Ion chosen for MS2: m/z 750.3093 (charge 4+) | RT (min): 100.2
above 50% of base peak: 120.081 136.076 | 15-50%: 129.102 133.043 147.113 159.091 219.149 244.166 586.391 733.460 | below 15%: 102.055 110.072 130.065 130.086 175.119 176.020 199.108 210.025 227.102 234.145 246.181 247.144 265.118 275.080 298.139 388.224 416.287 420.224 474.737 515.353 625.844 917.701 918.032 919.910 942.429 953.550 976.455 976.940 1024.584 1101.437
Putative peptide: FVC[+57.0215]NSGYKIEGDEEMHC[+57.0215]SDDGFWSK isolated at M+1, 60% / none of these, 40%
Neutral mass: 2997.208 Da (M+1 peak)
Peaks accounted for:
  147.113 y1
  234.145 y2
  420.224 y3
  1101.437 y9
  917.701 y23^3
  247.144 b2
  129.102 y1-H2O
  130.086 y1-NH3
  219.149 a2
  275.080 internal C[+57.0215]N
  102.055 Imm-E
  110.072 Imm-H
  120.081 Imm-F
  133.043 Imm-C(cam)
  136.076 Imm-Y
  159.091 Imm-W
  918.032 y23^3 13C

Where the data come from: The sample was sourced from Homo sapiens. Enzymatic digestion was performed using trypsin. Fragmented using HCD.